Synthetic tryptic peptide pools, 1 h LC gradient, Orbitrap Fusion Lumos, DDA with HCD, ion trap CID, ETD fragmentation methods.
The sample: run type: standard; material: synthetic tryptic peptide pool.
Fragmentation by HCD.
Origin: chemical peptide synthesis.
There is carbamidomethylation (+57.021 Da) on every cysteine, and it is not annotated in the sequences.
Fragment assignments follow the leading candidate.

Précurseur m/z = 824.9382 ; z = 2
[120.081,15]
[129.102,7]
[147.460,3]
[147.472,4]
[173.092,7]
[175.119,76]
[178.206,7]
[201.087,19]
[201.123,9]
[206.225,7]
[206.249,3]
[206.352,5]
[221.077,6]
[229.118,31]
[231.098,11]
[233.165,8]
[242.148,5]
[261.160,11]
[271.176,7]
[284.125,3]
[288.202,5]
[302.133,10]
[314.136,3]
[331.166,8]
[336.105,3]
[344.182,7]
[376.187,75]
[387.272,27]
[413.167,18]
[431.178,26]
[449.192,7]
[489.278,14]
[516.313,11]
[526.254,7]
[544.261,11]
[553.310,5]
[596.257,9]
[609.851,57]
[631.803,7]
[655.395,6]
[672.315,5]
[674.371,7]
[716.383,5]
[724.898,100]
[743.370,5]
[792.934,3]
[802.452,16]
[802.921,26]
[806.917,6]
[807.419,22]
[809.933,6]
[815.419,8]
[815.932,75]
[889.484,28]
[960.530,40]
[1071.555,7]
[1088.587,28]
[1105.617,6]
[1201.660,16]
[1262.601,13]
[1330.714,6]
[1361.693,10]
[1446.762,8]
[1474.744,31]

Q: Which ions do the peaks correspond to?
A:
175.12 → y1
288.20 → y2
387.27 → y3
516.31 → y4
489.28 → y8²⁺
1105.62 → y9
553.31 → y9²⁺
609.85 → y10²⁺
674.37 → y11²⁺
724.90 → y12²⁺
201.09 → b2
302.13 → b3
431.18 → b4
544.26 → b5
672.32 → b6
1262.60 → b11
631.80 → b11²⁺
1474.74 → b13
271.18 → y2-NH3
655.40 → y5-NH3
802.45 → y6-NH3
889.48 → y7-NH3
960.53 → y8-NH3
1088.59 → y9-NH3
1201.66 → y10-NH3
1330.71 → y11-NH3
716.38 → y12-NH3²⁺
284.13 → b3-H2O
413.17 → b4-H2O
526.25 → b5-H2O
173.09 → a2
1446.76 → a13
815.93 → precursor-H2O²⁺
201.12 → int. EV-CO
229.12 → int. EV
231.10 → int. ET
242.15 → int. LQ
344.18 → int. TEL
120.08 → imm F

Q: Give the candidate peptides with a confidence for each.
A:
1. AETELQASFREVLR	near certain, 99%

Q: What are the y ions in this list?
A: y1, y2, y3, y4, y8, y9, y10, y11 and y12.

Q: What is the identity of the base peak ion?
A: The peak at m/z 724.898 is the ion y12²⁺, which here means the last 12 residues (TELQASFREVLR), charge 2+.

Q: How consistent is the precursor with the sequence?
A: The calculated m/z equals 824.9363; accordingly, the error equals +2.3 ppm.

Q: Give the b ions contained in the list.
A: b2, b3, b4, b5, b6, b11 and b13.